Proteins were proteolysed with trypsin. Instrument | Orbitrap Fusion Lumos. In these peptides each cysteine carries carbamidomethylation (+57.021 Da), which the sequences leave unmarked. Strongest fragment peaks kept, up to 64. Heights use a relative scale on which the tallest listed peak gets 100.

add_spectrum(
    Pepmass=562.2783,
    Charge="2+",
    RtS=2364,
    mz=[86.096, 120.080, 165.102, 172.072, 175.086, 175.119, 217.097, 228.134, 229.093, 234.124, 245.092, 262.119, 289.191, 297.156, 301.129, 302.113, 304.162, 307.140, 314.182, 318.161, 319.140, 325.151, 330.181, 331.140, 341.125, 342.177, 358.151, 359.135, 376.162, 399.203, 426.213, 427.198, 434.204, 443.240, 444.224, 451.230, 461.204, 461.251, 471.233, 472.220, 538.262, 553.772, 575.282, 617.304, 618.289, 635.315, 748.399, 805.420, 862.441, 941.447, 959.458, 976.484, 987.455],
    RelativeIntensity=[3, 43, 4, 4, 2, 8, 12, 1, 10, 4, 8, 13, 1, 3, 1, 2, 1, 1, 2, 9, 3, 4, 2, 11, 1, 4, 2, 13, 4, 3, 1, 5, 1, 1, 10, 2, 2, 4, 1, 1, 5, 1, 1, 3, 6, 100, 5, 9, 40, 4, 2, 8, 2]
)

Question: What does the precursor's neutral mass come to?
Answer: That works out to 1122.542 Da: (m/z − 1.00728) × 2.

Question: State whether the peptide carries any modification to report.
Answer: No modifications to list.

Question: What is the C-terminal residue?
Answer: R (arginine).

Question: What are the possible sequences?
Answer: FNGGLPSFER, probability 99%

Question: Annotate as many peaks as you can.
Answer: {"86.10": "imm L/I", "120.08": "imm F", "172.07": "NG internal", "175.12": "y1", "228.13": "GGL internal", "229.09": "NGG internal", "234.12": "a2", "245.09": "b2-17", "262.12": "b2", "301.13": "b3-18", "302.11": "b3-17", "304.16": "y2", "318.16": "y5^2", "319.14": "b3", "342.18": "NGGL internal", "358.15": "b4-18", "359.14": "b4-17", "376.16": "b4", "434.20": "y3-17", "451.23": "y3", "461.20": "PSFE internal", "471.23": "b5-18", "472.22": "b5-17", "538.26": "y4", "553.77": "prec-17^2", "617.30": "y5-18", "618.29": "y5-17", "635.32": "y5", "748.40": "y6", "805.42": "y7", "862.44": "y8", "959.46": "y9-17", "976.48": "y9"}

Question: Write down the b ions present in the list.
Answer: b2, b3 and b4.

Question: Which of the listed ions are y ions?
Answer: y1, y2, y3, y4, y5, y6, y7, y8 and y9.